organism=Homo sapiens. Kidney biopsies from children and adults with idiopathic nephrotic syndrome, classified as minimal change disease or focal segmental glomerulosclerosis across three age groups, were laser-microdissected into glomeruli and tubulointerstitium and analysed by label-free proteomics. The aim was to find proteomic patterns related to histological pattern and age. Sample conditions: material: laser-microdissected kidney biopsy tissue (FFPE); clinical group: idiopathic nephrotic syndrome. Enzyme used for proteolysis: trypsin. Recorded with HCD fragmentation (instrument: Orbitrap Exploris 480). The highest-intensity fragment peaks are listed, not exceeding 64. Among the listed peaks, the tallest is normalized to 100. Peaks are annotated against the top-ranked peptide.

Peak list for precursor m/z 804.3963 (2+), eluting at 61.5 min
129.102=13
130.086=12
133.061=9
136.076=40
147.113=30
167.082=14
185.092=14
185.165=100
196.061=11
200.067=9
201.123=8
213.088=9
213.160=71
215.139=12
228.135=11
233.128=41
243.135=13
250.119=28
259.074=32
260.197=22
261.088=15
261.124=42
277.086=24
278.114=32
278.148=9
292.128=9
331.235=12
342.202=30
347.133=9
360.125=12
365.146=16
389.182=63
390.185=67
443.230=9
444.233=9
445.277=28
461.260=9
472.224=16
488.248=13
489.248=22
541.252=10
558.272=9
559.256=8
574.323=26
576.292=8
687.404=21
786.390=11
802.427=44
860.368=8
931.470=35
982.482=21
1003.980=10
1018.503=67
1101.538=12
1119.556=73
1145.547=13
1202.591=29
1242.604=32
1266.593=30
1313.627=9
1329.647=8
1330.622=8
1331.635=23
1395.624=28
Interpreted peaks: 147.113 (y1); 260.197 (y2); 331.235 (y3); 445.277 (y4); 574.323 (y5); 687.404 (y6); 802.427 (y7); 931.470 (y8); 1018.503 (y9); 1119.556 (y10); 1266.593 (y11); 1395.624 (y12); 213.160 (b2); 342.202 (b3); 129.102 (y1-H2O); 130.086 (y1-NH3); 1101.538 (y10-H2O); 1202.591 (y11-CH4SO); 1331.635 (y12-CH4SO); 185.165 (a2); 215.139 (int(LE-CO)); 243.135 (int(LE)); 259.074 (int(EM[Oxidation]-H2O)); 277.086 (int(EM[Oxidation]))
Rank 1: VLEM[Oxidation]TSEDLENALK (prob. 0.99)
Molecular formula: C67H114N16O27S
Monoisotopic mass: 1606.7760 Da
Observed mass: 1606.778 Da